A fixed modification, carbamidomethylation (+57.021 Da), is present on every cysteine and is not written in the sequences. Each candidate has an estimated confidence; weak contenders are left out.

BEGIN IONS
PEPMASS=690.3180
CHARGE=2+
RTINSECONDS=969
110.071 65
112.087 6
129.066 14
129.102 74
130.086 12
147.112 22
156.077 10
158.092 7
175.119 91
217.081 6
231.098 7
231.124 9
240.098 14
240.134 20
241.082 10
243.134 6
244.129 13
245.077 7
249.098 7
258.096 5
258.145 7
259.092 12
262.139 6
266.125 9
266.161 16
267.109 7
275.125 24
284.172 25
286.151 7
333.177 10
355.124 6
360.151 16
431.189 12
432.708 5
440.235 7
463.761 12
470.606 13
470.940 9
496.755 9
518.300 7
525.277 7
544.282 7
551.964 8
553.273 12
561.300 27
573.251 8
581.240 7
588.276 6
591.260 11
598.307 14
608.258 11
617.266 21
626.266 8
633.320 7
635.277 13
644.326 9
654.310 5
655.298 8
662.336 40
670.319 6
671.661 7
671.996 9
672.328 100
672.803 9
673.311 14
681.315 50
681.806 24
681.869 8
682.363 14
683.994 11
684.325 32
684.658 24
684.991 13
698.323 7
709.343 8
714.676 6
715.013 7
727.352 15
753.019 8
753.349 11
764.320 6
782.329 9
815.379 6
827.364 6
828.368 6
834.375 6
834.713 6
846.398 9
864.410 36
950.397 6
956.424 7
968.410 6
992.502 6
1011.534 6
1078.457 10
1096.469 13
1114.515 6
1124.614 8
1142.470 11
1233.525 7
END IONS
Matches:
1. EEEKHEWQHK 99%
Modified residues: none; Molecular formula: C60H86N18O20; Precursor mass error: -3.7 ppm
Annotated peaks: 110.071 (Imm-H); 129.102 (y1-18); 130.086 (y1-17); 147.112 (y1); 231.098 (a2); 241.082 (b2-18); 259.092 (b2); 266.161 (y2-18); 284.172 (y2); 432.708 (y6(2+)); 496.755 (y7(2+)); 598.307 (y4); 608.258 (b9-18(2+)); 617.266 (b9(2+)); 635.277 (b5-18); 681.315 (p-18(2+)); 681.806 (p-17(2+)); 709.343 (y5-18); 727.352 (y5); 764.320 (b6-18); 782.329 (b6); 846.398 (y6-18); 864.410 (y6); 950.397 (b7-18); 968.410 (b7); 992.502 (y7); 1078.457 (b8-18); 1096.469 (b8); 1233.525 (b9)

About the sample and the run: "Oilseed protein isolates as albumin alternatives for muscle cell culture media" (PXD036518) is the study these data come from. The protease used was trypsin. Instrument: Orbitrap Exploris 480 (fragmentation by HCD).